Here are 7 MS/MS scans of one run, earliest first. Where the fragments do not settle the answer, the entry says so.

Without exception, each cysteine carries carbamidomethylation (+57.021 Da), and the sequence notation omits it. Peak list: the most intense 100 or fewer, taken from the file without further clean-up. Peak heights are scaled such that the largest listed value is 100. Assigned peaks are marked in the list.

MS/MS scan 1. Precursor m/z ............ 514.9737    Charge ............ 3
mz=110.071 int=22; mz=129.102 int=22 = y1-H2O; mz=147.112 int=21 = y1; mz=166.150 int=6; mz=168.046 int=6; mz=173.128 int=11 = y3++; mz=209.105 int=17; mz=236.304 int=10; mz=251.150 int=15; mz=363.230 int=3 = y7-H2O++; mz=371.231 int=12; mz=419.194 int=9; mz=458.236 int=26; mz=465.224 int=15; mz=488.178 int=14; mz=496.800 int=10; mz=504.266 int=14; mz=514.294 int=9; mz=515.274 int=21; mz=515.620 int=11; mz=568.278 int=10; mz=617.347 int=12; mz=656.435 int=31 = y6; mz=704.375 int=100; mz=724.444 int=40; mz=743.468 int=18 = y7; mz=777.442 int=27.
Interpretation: KRPLSSMSPTIVVK
ID confidence: 90%
Precursor error: +1.9 ppm
Backbone bonds with an ion: 4 of 13
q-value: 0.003

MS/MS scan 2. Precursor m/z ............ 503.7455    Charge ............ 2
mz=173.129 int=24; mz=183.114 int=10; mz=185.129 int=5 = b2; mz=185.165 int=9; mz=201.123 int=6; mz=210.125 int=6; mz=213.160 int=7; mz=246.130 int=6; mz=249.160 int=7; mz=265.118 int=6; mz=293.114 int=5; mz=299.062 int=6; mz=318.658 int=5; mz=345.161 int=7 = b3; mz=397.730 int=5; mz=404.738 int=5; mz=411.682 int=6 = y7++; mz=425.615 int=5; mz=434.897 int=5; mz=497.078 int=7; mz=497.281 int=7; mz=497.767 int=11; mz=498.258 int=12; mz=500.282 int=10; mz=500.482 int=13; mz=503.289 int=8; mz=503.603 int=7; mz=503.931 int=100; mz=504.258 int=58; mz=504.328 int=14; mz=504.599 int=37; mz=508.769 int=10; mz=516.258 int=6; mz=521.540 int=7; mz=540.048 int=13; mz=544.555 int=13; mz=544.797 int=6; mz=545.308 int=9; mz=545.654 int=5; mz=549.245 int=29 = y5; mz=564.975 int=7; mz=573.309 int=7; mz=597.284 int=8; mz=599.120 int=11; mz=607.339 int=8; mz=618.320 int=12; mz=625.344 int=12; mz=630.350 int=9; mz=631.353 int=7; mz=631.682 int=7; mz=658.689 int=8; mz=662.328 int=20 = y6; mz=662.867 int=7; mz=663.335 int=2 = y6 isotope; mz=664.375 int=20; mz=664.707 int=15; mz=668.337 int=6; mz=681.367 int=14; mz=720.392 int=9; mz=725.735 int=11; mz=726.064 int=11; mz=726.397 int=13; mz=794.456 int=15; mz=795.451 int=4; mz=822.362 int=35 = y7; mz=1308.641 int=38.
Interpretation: ALCLGDMAR
ID confidence: 90%
Precursor error: +2.9 ppm
Backbone bonds with an ion: 3 of 8
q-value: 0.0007

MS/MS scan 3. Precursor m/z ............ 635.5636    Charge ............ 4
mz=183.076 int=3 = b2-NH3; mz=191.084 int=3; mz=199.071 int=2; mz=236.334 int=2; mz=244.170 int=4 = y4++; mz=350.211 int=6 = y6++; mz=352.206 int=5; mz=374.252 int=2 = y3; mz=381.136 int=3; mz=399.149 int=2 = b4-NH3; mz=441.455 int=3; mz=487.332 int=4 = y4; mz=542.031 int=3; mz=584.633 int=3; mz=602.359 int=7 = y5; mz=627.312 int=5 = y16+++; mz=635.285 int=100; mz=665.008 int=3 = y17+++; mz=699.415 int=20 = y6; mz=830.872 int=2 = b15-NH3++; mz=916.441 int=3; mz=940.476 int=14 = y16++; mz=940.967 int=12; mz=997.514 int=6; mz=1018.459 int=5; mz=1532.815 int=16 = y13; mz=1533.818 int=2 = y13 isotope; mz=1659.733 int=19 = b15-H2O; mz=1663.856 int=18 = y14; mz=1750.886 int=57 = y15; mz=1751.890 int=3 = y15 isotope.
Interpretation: QAESMLESMASRIENYPDIKAR
ID confidence: 90%
Precursor error: +1.8 ppm
Backbone bonds with an ion: 9 of 21
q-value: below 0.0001

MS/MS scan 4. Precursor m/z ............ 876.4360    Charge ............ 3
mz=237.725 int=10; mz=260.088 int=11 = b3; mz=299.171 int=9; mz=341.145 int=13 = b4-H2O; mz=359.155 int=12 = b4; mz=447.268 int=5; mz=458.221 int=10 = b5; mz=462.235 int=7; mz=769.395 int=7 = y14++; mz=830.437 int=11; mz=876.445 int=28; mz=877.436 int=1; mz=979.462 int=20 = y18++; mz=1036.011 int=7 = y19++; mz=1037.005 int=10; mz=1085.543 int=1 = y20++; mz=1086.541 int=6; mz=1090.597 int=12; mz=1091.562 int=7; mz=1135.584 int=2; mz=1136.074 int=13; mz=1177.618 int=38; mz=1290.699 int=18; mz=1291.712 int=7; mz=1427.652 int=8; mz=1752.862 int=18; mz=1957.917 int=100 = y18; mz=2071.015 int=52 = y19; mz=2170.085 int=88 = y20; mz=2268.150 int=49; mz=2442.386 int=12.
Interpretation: DGSVVVLGFTDRIGSDAYNQGLSEK
ID confidence: 90%
Precursor error: -0.5 ppm
Backbone bonds with an ion: 6 of 24
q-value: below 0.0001
Probable second peptide in the scan: VAQYLSFLEQNQIAK [z=2] - 299.171 -> b3, 462.235 -> b4, 830.437 -> y7, 1090.597 -> y9, 1177.618 -> y10, 1290.699 -> y11

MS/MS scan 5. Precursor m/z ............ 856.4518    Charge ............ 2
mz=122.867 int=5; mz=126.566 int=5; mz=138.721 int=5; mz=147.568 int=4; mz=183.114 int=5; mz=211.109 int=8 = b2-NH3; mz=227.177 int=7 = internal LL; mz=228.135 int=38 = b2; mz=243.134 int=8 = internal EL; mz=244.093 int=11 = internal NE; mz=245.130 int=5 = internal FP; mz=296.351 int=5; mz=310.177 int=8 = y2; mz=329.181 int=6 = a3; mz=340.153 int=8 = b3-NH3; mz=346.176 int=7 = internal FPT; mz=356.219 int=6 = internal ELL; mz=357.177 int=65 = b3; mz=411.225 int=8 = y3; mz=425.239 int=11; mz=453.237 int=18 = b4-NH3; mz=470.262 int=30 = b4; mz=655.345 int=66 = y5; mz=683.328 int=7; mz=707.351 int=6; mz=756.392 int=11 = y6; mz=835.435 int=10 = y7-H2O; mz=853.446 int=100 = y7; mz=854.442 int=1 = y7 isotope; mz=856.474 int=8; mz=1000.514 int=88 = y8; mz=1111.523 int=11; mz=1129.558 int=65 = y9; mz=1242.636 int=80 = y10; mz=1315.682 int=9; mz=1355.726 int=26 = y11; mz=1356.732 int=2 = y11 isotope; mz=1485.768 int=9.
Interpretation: LNELLEFPTPFTYK
ID confidence: 99%
Precursor error: +1.3 ppm
Backbone bonds with an ion: 10 of 13
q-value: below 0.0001

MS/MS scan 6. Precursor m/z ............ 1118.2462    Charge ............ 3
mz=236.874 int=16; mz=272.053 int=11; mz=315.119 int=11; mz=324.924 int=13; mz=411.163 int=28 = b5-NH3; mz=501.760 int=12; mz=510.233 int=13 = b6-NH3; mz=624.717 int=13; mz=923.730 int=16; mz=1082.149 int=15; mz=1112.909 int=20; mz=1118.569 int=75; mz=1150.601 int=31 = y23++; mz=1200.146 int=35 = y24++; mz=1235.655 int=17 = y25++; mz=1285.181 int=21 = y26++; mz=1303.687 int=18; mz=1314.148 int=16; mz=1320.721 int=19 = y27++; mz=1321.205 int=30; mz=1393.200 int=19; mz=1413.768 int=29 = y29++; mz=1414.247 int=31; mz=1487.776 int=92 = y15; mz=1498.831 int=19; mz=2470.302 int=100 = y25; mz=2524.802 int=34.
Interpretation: QGGNAVDAAVAVGYALAVTHPQAGNLGGGGFMLLR
ID confidence: 60%
Also possible: none of these, probability 40%

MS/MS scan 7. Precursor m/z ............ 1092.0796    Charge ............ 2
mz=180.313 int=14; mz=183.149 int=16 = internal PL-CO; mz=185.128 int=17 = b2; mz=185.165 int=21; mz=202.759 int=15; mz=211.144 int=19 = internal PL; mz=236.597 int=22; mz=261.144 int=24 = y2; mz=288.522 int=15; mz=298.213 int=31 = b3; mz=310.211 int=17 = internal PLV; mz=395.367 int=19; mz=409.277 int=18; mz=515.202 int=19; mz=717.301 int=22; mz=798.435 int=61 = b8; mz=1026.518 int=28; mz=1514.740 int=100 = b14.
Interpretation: AILVESGQPVEFDEPLVVIE
ID confidence: 90%
Precursor error: +1.7 ppm
Backbone bonds with an ion: 5 of 19
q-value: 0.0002

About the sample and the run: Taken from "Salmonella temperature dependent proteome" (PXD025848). This sample is of Salmonella enterica subsp. enterica serovar Typhimurium str. 14028S origin. Conditions of this sample: strain: 14028s (NCTC 12023); genotype: wild type; material: whole cell lysate; treatment: growth temperature 20 °C; medium: LB medium. The proteins underwent trypsin digestion. The measurements were made on Q Exactive.